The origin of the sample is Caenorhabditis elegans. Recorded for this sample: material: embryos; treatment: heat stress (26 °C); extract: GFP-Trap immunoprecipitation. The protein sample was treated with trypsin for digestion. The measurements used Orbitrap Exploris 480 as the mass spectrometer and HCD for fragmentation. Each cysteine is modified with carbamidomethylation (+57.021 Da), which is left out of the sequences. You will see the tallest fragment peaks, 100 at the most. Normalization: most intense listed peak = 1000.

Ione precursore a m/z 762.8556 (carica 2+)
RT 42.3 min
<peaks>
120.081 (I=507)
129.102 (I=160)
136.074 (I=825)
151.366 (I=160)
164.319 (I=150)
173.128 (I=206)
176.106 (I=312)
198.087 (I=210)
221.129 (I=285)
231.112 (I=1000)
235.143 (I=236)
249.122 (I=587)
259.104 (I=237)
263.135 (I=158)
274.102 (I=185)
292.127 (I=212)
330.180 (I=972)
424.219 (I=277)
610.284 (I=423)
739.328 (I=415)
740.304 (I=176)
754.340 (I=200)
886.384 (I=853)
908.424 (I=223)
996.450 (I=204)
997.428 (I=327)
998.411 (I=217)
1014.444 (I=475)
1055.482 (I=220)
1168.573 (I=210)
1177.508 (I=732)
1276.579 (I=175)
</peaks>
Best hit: FTVYQFEGENYK - secure, 99%
Monoisotopic mass: 1523.6933 Da
Mass error: +2.2 ppm
Matched intensity: 78%
Bond coverage: 7 of 11
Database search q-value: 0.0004
Protein: Chromatin-remodeling complex ATPase chain isw-1 (isw-1, P41877)
Observed mass: 1523.697 Da
Residues the ladder does not order: F1-T2, G8-E9, N10-K12
Peak assignments:
* 120.081 = Imm-F
* 129.102 = y1-H2O
* 136.074 = Imm-Y
* 221.129 = a2
* 231.112 = b2-H2O
* 235.143 = int VY-CO
* 249.122 = b2
* 263.135 = int VY
* 292.127 = int YQ
* 330.180 = b3-H2O
* 424.219 = y3
* 610.284 = y5
* 739.328 = y6
* 754.340 = parent-NH3++
* 886.384 = y7
* 996.450 = y8-H2O
* 997.428 = y8-NH3
* 1014.444 = y8
* 1177.508 = y9
* 1276.579 = y10